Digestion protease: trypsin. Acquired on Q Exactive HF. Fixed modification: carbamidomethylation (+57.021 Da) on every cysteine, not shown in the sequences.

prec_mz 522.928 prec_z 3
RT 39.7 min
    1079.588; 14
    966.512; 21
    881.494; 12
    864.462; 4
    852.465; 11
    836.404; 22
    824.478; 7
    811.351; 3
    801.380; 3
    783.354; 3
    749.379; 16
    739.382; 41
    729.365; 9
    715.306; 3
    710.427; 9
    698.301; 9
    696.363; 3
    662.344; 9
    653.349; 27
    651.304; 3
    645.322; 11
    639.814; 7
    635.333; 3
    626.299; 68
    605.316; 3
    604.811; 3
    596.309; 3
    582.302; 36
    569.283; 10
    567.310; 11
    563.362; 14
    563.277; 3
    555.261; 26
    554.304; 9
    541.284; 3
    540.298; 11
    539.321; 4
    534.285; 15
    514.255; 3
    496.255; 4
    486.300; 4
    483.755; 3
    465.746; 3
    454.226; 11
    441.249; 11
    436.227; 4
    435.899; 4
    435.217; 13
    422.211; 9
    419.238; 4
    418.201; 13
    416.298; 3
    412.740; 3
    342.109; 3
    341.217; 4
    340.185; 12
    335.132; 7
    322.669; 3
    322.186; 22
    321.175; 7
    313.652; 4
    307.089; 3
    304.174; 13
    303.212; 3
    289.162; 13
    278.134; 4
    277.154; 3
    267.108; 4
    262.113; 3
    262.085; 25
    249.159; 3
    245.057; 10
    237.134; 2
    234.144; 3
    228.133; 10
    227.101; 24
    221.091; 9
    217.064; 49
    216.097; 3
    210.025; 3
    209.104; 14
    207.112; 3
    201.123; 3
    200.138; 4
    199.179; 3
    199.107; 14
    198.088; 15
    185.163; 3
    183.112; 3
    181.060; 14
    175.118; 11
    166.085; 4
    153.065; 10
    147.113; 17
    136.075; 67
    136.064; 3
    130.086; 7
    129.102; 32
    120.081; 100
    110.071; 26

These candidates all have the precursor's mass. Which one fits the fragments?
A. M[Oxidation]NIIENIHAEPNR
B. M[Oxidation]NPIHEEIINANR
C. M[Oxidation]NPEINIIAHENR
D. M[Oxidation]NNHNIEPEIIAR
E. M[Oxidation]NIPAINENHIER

The answer is C. Count of matched b and y ions: 5 for A, 6 for B, 18 for C, 3 for D and 4 for E.

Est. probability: 0.99
Peak assignments: y1 = 175.118; y2 = 289.162; y3 = 418.201; y4 = 555.261; y4^2+ = 278.134; y5 = 626.299; y5^2+ = 313.652; y6 = 739.382; y7 = 852.465; y8 = 966.512; y8^2+ = 483.755; y9 = 1079.588; y9^2+ = 540.298; y10^2+ = 604.811; y11^2+ = 653.349; y11^3+ = 435.899; b2 = 262.085; b6 = 715.306; b11^2+ = 639.814; y10-NH3^2+ = 596.309; b2-CH4SO = 198.088; b2-NH3 = 245.057; b3-NH3 = 342.109; b6-CH4SO = 651.304; b7-NH3 = 811.351; int(IAH) = 322.186; int(PEI) = 340.185; int(INI) = 341.217; int(NPEI) = 454.226; int(PEINI) = 567.310; imm H = 110.071; y10^2+ iso1 = 605.316